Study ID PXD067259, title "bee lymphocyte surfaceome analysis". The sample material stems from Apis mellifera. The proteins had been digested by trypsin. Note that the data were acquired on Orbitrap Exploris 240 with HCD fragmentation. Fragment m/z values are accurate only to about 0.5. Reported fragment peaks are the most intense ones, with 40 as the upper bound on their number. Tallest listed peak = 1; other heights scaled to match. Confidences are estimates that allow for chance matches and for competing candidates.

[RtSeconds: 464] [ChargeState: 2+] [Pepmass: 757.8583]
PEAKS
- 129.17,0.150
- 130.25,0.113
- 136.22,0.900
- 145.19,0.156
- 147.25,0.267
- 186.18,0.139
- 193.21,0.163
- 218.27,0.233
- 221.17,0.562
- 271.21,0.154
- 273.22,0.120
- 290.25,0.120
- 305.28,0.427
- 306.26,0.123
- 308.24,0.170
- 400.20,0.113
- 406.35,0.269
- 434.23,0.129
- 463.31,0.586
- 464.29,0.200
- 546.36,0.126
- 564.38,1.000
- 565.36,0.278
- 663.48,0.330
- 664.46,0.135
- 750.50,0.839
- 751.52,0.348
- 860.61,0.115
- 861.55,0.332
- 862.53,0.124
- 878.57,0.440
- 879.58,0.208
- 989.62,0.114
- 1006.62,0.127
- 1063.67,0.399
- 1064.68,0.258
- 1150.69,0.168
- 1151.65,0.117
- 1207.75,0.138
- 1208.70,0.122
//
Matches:
1. YGSGSGQQSVTGTSAK | secure
Mods: none
Elemental formula: C61H99N19O26
Calculated monoisotopic mass: 1513.7009 Da
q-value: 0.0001
Protein match: Stromal cell-derived factor 2-like protein 1 (LOC551844, A0A7M7R9S8)
Residues: 56-71
Peak annotations: 564.38 y6, 750.50 y8, 463.31 y5, 221.17 b2, 878.57 y9, 305.28 y3, 1063.67 y11, 751.52 y8 M+1, 861.55 y9-NH3, 663.48 y7, 565.36 y6 M+1, 406.35 y4, 147.25 y1, 1064.68 y11 M+1, 218.27 y2, 879.58 y9 M+1, 464.29 y5 M+1, 308.24 b3, 1150.69 y12, 193.21 a2, 129.17 y1-H2O, 1207.75 y13, 664.46 y7 M+1, 434.23 b5-H2O, 1006.62 y10, 546.36 y6-H2O, 862.53 y9-NH3 M+1, 1208.70 y13 M+1, 290.25 b3-H2O, 1151.65 y12 M+1, 860.61 y9-H2O, 989.62 y10-NH3